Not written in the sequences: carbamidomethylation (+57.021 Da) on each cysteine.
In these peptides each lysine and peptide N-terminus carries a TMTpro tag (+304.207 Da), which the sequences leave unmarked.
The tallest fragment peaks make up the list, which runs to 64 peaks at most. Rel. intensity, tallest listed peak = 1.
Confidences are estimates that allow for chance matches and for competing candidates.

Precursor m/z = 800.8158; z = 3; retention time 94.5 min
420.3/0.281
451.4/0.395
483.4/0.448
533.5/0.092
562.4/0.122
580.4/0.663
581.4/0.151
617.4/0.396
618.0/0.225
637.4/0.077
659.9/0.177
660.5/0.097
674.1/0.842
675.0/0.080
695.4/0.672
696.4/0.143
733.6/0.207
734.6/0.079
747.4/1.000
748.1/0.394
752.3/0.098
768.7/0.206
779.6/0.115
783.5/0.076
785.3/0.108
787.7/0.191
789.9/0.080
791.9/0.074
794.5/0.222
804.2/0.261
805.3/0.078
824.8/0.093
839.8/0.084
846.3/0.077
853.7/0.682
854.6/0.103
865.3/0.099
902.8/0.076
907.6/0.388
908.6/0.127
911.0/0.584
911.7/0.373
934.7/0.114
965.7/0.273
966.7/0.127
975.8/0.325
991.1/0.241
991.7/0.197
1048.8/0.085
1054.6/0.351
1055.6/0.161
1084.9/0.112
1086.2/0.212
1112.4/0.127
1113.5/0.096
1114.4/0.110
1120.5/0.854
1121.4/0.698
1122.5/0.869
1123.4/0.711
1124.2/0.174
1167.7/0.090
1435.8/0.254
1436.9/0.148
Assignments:
y1: 451.4
y2: 580.4
y3: 695.4
y4: 794.5
y5: 907.6
y6: 1054.6
y7: 1167.7
y10: 1435.8
y11 2+: 934.7
y12 2+: 991.1
b1: 420.3
b2: 533.5
b3: 965.7
b3 2+: 483.4
b6 2+: 617.4
b7 2+: 674.1
b8 2+: 747.4
b9 2+: 804.2
b10 2+: 853.7
b11 2+: 911.0
b12 2+: 975.8
y2-H2O: 562.4
y2 iso1: 581.4
y3 iso1: 696.4
y5 iso1: 908.6
b3 iso1: 966.7
y6 iso1: 1055.6
y10 iso1: 1436.9
Putative peptide: DLKPGNIFLVDEK
Confidence: very strong
Modified residues: only the fixed ones; Bond coverage: 10 of 12; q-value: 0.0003; Species: Rattus norvegicus; Order not shown by the fragments: P4-N6

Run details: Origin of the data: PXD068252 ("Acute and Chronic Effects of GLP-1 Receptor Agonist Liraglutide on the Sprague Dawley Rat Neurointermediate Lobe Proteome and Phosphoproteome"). Derived from Rattus norvegicus. Sample conditions: material: neurointermediate lobe of pituitary; strain: Sprague Dawley; fraction: 12. Enzymatic digestion was performed using trypsin. Run on Orbitrap Fusion Lumos, fragmented with CID. Fragment masses are of low resolution, good to about 0.5 m/z.